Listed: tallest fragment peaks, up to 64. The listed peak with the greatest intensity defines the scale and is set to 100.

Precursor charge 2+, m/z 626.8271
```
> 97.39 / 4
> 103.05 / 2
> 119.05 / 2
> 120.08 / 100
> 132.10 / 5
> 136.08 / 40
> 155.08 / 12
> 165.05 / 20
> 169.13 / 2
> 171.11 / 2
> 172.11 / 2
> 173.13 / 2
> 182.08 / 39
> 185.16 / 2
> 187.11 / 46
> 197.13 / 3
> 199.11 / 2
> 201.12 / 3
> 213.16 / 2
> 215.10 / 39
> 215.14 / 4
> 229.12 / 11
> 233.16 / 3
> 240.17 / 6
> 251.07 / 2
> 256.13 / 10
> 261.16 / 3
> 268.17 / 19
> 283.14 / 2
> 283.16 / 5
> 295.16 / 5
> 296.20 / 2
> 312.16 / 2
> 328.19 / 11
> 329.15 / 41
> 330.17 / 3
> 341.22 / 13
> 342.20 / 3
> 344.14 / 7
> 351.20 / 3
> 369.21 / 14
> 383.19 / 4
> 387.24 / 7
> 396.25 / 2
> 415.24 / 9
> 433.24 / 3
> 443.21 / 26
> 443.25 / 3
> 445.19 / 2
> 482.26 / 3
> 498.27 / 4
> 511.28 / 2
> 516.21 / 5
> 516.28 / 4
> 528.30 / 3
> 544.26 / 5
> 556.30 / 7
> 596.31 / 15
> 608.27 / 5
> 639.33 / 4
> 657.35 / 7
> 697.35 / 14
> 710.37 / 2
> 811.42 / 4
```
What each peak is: 182.08 [y(1) +Y], 329.15 [y(2) +F], 596.31 [y(5) +PGI], 697.35 [y(6) +T], 215.10 [b(2) +DV], 328.19 [b(3) +I], 443.21 [b(4) +D], 556.30 [b(5) +L], 657.35 [b(6) +T], 811.42 [b(8) +PG], 639.33 [b(6)-H2O], 187.11 [a(2)], 528.30 [a(5)], 155.08 [internal-PG], 171.11 [internal-GI], 185.16 [internal-VI-CO], 197.13 [internal-LT-H2O], 199.11 [internal-TP], 201.12 [internal-ID-CO], 213.16 [internal-VI], 215.14 [internal-LT], 229.12 [internal-ID], 233.16 [internal-IF-CO], 256.13 [internal-TPG], 261.16 [internal-IF], 268.17 [internal-PGI], 312.16 [internal-DLT-H2O], 330.17 [internal-DLT], 342.20 [internal-IDL], 369.21 [internal-LTPG], 415.24 [internal-PGIF], 443.25 [internal-IDLT], 120.08 [F immonium], 136.08 [Y immonium]
Candidates:
* DVIDLTPGIFY (confident, 99%)
Modifications: none
Monoisotopic mass: 1251.6387 Da
Precursor error: +0.8 ppm
Intensity explained: 79%
Bond coverage: 8 of 10
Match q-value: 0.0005
Residues whose order the peaks leave open: D1-V2, P7-G8

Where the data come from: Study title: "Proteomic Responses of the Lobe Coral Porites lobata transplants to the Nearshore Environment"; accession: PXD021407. The sample under study is from Porites lobata. Experimental condition: material: coral fragment; extract: host S9 post-mitochondrial protein fraction, tryptic digest. Proteins were subjected to digestion with trypsin. Spectra were acquired by HCD fragmentation; the instrument was Q Exactive.